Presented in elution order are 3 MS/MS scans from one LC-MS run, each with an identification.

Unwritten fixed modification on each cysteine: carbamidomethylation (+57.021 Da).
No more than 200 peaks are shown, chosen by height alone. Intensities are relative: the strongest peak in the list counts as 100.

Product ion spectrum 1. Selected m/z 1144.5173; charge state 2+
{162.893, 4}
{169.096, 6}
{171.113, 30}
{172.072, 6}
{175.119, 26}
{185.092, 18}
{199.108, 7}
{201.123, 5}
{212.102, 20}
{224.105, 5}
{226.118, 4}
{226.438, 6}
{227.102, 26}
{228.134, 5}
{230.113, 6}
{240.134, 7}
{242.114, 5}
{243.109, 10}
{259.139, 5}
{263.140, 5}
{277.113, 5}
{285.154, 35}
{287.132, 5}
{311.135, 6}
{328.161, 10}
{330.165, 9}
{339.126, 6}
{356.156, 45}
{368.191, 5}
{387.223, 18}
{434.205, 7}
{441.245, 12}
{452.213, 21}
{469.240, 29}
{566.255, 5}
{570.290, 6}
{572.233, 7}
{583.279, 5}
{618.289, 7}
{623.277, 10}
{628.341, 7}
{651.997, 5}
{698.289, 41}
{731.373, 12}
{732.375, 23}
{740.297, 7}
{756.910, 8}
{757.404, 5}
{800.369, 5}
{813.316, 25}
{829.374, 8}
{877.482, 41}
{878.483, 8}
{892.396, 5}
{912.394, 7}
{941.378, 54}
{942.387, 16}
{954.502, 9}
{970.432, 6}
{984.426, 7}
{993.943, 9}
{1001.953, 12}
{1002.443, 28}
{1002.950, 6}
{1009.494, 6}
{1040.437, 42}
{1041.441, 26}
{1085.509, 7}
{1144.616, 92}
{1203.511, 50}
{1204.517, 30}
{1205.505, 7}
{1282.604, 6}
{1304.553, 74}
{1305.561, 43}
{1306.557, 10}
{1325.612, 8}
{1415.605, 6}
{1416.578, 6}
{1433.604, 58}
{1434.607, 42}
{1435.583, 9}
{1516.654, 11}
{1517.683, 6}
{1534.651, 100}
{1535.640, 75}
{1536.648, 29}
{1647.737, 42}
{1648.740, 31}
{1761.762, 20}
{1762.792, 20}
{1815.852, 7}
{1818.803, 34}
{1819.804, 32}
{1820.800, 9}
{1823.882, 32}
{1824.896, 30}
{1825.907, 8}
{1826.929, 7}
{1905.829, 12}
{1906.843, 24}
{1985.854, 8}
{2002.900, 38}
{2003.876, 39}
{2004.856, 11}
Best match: VANPSGNLTETYVQDRGDGMY as its M+1 isotope
Estimated probability: 0.90
PTMs: none; Calculated monoisotopic mass: 2286.0223 Da; Order taken from the database: V1-A2, R16-Y21
Fragment annotation: 171.113: b2+; 172.072: int(GN); 185.092: int(PS); 212.102: int(NP); 224.105: int(PSG-H2O); 228.134: int(NL); 242.114: int(PSG); 263.140: int(YV); 285.154: b3+; 356.156: int(NPSG); 441.245: a5+; 452.213: b5-NH3+; 469.240: b5+; 570.290: int(PSGNLT); 623.277: b7-NH3+; 698.289: y6+; 813.316: y7+; 941.378: y8+; 942.387: y8+ isotope; 1001.953: y18++; 1040.437: y9+; 1041.441: y9+ isotope; 1203.511: y10+; 1204.517: y10+ isotope; 1304.553: y11+; 1305.561: y11+ isotope; 1306.557: y11+ 2nd isotope; 1415.605: y12-H2O+; 1416.578: y12-NH3+; 1433.604: y12+; 1434.607: y12+ isotope; 1516.654: y13-H2O+; 1534.651: y13+; 1647.737: y14+; 1648.740: y14+ isotope; 1761.762: y15+; 1818.803: y16+; 1819.804: y16+ isotope; 1820.800: y16+ 2nd isotope; 1905.829: y17+; 1906.843: y17+ isotope; 1985.854: y18-NH3+; 2002.900: y18+

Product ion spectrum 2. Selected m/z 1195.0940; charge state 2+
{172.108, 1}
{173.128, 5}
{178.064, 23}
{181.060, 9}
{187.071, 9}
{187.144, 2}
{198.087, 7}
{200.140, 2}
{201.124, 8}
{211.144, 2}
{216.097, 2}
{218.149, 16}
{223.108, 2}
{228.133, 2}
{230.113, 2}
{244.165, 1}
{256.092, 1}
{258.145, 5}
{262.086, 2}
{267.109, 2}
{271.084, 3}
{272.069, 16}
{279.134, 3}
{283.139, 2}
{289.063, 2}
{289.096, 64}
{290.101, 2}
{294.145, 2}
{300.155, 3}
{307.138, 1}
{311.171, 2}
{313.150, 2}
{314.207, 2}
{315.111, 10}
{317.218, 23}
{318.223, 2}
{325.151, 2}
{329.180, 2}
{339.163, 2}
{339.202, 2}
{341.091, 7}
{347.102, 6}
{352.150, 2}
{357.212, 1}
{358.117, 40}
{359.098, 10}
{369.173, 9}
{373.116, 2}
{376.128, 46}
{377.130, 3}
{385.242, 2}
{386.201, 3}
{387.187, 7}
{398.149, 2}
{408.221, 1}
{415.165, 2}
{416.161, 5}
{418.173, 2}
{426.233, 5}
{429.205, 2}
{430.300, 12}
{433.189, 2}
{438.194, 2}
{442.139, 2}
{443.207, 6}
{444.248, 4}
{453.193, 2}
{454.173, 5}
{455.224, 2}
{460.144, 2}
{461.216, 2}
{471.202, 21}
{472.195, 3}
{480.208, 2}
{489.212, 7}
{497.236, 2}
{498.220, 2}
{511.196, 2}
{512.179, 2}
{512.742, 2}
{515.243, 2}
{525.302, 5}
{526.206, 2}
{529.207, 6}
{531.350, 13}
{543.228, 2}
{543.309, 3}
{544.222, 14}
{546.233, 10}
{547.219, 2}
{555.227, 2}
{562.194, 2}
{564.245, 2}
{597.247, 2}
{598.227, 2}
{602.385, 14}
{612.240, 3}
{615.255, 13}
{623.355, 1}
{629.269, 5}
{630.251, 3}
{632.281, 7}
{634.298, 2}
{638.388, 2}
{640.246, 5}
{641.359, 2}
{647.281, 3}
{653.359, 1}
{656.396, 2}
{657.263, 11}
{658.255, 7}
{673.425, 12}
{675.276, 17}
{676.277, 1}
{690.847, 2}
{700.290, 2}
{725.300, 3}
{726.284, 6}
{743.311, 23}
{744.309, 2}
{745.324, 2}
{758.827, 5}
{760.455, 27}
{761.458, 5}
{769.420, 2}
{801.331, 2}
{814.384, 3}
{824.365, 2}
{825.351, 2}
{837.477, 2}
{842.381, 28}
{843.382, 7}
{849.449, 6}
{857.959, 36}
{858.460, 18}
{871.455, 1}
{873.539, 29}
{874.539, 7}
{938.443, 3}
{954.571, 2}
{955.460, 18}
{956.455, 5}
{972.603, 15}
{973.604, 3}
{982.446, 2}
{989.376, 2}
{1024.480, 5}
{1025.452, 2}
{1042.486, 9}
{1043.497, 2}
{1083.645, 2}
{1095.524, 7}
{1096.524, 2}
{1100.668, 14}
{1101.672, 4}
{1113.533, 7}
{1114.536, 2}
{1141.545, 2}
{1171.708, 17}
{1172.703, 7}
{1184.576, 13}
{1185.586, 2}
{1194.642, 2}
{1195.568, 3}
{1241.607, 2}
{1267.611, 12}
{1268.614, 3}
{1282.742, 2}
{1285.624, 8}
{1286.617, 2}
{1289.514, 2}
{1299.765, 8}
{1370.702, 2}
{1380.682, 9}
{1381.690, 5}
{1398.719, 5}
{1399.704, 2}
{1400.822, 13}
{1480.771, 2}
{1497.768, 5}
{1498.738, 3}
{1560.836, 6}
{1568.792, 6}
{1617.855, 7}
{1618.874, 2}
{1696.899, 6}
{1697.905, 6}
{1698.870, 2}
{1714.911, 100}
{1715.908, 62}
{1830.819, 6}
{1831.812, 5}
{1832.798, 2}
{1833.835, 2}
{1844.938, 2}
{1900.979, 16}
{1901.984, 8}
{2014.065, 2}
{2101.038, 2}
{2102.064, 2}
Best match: CQSLGEPGCTQAQVLSAATIVAK
Estimated probability: 0.99
PTMs: only the fixed ones; Calculated monoisotopic mass: 2388.1777 Da; Precursor mass error: -1.8 ppm; Order taken from the database: C1-Q2, A22-K23
Fragment annotation: 187.071: int(GE); 198.087: int(QS-H2O); 200.140: y2-H2O+; 201.124: y2-NH3+; 216.097: int(QS); 218.149: y2+; 228.133: int(QV); 230.113: int(TQ); 258.145: int(SLG); 262.086: int(CT); 271.084: b2-H2O+; 272.069: b2-NH3+; 289.096: b2+; 290.101: b2+ isotope; 300.155: int(LGE); 311.171: int(QSL-H2O); 314.207: int(TIV); 315.111: int(PGC); 317.218: y3+; 318.223: y3+ isotope; 329.180: int(QSL); 357.212: int(AATI); 358.117: b3-H2O+; 359.098: b3-NH3+; 376.128: b3+; 377.130: b3+ isotope; 385.242: int(ATIV); 386.201: int(QSLG); 387.187: int(SLGE); 416.161: int(PGCT); 429.205: int(TQAQ); 430.300: y4+; 461.216: a4+; 471.202: b4-H2O+; 489.212: b4+; 529.207: b5-NH3+; 531.350: y5+; 546.233: b5+; 602.385: y6+; 615.255: int(PGCTQA); 647.281: a6+; 656.396: y7-NH3+; 657.263: b6-H2O+; 658.255: b6-NH3+; 673.425: y7+; 675.276: b6+; 676.277: b6+ isotope; 760.455: y8+; 761.458: y8+ isotope; 849.449: y17-NH3++; 857.959: y17++; 858.460: y17++ isotope; 873.539: y9+; 874.539: y9+ isotope; 972.603: y10+; 973.604: y10+ isotope; 989.376: b9+; 1083.645: y11-NH3+; 1100.668: y11+; 1101.672: y11+ isotope; 1171.708: y12+; 1172.703: y12+ isotope; 1282.742: y13-NH3+; 1289.514: b12+; 1299.765: y13+; 1400.822: y14+; 1560.836: y15+; 1617.855: y16+; 1696.899: y17-H2O+; 1697.905: y17-NH3+; 1714.911: y17+; 1715.908: y17+ isotope; 1900.979: y19+; 1901.984: y19+ isotope; 2014.065: y20+

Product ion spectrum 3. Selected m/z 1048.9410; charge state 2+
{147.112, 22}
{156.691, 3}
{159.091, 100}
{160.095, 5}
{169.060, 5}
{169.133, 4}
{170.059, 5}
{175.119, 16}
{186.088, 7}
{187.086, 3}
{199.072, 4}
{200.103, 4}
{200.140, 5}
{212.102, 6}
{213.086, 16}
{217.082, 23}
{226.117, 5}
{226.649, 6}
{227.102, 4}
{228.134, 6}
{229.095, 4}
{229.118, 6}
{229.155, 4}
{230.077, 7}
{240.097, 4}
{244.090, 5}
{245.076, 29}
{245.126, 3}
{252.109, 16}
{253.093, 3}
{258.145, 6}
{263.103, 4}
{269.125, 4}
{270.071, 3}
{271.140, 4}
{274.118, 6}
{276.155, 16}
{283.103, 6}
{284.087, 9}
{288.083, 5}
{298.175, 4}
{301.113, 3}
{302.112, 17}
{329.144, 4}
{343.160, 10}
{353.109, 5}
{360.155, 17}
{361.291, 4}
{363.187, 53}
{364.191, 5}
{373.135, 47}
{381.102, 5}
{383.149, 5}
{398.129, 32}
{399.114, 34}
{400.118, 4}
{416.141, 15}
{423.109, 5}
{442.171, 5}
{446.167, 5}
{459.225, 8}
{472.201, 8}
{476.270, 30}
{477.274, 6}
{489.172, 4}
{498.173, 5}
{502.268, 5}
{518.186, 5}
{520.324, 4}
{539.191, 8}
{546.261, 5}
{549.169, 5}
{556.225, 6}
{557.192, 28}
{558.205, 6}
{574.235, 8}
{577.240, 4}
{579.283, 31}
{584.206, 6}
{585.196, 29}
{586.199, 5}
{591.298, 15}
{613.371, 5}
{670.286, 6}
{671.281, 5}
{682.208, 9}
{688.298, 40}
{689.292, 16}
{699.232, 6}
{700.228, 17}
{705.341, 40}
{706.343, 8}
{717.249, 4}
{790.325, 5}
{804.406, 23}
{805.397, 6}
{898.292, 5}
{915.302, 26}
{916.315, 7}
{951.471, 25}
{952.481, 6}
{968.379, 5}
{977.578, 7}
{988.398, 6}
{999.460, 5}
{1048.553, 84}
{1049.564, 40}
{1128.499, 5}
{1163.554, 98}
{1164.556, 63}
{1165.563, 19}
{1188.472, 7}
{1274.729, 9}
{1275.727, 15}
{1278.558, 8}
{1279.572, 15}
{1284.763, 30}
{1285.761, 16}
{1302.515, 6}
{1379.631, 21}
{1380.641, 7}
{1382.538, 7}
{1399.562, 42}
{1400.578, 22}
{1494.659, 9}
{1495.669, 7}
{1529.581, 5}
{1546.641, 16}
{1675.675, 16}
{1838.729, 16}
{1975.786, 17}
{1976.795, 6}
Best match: QGDDWDTDPDFVNDISEK as its M+1 isotope
Estimated probability: 0.90
PTMs: none; Calculated monoisotopic mass: 2094.8654 Da; Order taken from the database: Q1-G2, T7-D8, P9-D10
Fragment annotation: 147.112: y1+; 159.091: imm(W); 160.095: imm(W) isotope; 169.060: b2-NH3+; 186.088: b2+; 199.072: int(DT-H2O); 213.086: int(DP); 217.082: int(DT); 229.118: int(DI); 230.077: int(ND); 258.145: y2-H2O+; 263.103: int(DF); 274.118: int(DW-CO); 276.155: y2+; 283.103: b3-H2O+; 284.087: b3-NH3+; 288.083: int(GDD); 301.113: b3+; 302.112: int(DW); 329.144: int(VND); 343.160: int(NDI); 360.155: int(PDF); 363.187: y3+; 364.191: y3+ isotope; 398.129: b4-H2O+; 399.114: b4-NH3+; 400.118: b4-NH3+ isotope; 416.141: b4+; 459.225: int(PDFV); 476.270: y4+; 477.274: y4+ isotope; 518.186: int(DWDT); 584.206: b5-H2O+; 585.196: b5-NH3+; 586.199: b5-NH3+ isotope; 591.298: y5+; 699.232: b6-H2O+; 705.341: y6+; 706.343: y6+ isotope; 717.249: b6+; 804.406: y7+; 915.302: b8-H2O+; 951.471: y8+; 952.481: y8+ isotope; 1163.554: y10+; 1164.556: y10+ isotope; 1165.563: y10+ 2nd isotope; 1379.631: y12+; 1380.641: y12+ isotope; 1494.659: y13+; 1495.669: y13+ isotope

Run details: The sample material stems from Homo sapiens. The sample: clinical group: rheumatoid arthritis; material: CD14+ monocytes; treatment: tocilizumab; time: 4 months; method: LC-MS/MS Q Exactive. Fragmentation method: HCD.